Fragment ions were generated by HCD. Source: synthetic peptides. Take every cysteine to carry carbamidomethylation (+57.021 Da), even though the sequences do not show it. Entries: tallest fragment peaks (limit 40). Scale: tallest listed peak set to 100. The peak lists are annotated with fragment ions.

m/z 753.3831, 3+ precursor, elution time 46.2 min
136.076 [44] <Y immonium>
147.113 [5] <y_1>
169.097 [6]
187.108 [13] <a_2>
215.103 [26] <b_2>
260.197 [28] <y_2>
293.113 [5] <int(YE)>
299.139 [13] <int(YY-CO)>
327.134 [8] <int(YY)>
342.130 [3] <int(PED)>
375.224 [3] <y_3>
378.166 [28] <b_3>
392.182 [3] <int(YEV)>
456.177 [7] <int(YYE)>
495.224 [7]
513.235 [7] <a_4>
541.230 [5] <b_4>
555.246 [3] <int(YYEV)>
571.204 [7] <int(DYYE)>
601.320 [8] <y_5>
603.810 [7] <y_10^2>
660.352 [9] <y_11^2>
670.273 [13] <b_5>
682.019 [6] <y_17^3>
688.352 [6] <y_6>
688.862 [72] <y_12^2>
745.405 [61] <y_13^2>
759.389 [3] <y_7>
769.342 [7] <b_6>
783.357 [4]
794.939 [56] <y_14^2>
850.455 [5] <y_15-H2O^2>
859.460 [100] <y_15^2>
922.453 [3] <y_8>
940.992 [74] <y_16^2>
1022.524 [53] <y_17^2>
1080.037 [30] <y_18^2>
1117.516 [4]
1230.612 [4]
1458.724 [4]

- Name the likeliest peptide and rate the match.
  VDYYEVLGLQRYASPEDIK
Confidence: secure
Other possibilities: none in contention